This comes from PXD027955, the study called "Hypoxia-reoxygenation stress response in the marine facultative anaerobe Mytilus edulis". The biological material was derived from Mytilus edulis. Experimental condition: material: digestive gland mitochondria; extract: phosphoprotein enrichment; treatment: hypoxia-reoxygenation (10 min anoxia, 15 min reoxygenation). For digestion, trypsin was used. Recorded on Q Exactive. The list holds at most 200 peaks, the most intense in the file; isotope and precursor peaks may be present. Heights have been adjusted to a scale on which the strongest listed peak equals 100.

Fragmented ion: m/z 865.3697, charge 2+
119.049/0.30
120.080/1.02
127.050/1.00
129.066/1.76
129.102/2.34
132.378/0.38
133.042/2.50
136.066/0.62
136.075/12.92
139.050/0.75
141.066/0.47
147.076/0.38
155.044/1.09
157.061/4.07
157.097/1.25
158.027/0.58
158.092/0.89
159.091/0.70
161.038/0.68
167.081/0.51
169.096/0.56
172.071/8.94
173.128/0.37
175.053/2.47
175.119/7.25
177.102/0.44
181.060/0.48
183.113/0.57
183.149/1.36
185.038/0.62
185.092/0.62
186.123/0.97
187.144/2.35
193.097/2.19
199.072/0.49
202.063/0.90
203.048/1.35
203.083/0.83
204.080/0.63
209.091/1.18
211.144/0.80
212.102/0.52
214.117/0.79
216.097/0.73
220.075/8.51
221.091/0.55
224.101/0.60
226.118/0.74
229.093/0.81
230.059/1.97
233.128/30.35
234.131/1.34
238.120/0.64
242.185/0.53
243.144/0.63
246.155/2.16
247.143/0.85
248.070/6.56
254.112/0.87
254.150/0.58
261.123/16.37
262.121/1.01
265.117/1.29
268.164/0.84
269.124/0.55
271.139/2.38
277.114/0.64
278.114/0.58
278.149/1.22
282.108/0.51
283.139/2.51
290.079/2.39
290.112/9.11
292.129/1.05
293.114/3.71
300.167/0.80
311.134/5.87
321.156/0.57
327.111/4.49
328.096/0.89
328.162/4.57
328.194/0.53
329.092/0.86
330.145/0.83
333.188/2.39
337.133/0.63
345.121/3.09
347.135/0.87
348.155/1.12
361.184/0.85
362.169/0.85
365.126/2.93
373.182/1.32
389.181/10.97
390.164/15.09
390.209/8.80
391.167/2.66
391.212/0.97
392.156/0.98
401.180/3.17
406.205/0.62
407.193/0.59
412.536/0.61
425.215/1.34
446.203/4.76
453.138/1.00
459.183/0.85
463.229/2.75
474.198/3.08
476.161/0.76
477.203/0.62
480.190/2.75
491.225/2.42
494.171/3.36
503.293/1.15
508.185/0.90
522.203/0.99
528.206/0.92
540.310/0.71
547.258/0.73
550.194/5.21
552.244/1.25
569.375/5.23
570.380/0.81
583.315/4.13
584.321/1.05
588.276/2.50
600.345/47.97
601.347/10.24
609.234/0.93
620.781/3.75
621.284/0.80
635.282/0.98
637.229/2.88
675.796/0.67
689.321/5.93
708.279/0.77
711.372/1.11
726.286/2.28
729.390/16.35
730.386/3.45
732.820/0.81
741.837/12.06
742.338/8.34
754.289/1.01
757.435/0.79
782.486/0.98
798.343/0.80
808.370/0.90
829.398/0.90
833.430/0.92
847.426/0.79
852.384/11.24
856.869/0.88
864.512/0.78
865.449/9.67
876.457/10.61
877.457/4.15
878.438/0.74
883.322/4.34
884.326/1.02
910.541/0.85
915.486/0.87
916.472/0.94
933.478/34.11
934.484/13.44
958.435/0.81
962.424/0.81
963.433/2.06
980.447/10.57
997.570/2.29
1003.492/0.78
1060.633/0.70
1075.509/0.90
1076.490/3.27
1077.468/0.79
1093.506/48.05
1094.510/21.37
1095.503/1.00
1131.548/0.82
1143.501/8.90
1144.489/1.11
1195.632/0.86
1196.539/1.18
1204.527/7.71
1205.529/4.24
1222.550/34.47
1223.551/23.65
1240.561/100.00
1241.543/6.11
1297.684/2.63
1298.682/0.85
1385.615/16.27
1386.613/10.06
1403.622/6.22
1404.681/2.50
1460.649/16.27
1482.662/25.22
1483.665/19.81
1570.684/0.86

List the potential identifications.
C(+57.02)SPYEC(+57.02)GFEPIGSAR
ID confidence: near certain, 99%

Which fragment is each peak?
1093.506,y10
600.345,y6
1222.550,y11
933.478,y9
233.128,int. PY-28
1482.662,y13
1223.551,y11+i
1094.510,y10+i
1483.665,y13+i
261.123,int. PY
729.390,y7
1385.615,y12
390.164,int. PYE
934.484,y9+i
136.075,imm Y
741.837,y13(2+)
876.457,y8
601.347,y6+i
1386.613,y12+i
390.209,y4
220.075,a2
742.338,y13(2+)+i
175.119,y1
248.070,b2
550.194,int. PYEC(+57.02)
327.111,b3-18
877.457,y8+i
583.315,y6-17
293.114,int. YE
730.386,y7+i
494.171,int. EC(+57.02)GF
1076.490,y10-17
345.121,b3
365.126,int. C(+57.02)GF
637.229,b5
480.190,a4
391.167,int. PYE+i
133.042,a1
290.079,int. EC(+57.02)
333.188,y3
246.155,y2
230.059,b2-18
183.149,int. PI-28
234.131,int. PY-28+i
373.182,y4-17
265.117,int. YE-28
157.097,int. SP-28
503.293,y5
348.155,int. SPY
711.372,y7-18
584.321,y6-17+i
120.080,imm F
754.289,int. PYEC(+57.02)GF
391.212,y4+i
609.234,a5
508.185,b4
158.092,y1-17
268.164,int. PIG
330.145,int. SPY-18
211.144,int. PI
547.258,y10(2+)
216.097,int. GSA
185.092,int. SP
167.081,int. SP-18

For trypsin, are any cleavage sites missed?
Missed sites: 0.

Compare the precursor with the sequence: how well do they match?
Expected m/z 865.3691; deviation +0.7 ppm.

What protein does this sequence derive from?
NADH-ubiquinone oxidoreductase chain 3 (ND3, Q00568), residues 35 to 49; it is shared, with other genes numbering 1.

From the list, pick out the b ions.
b2, b3, b4 and b5.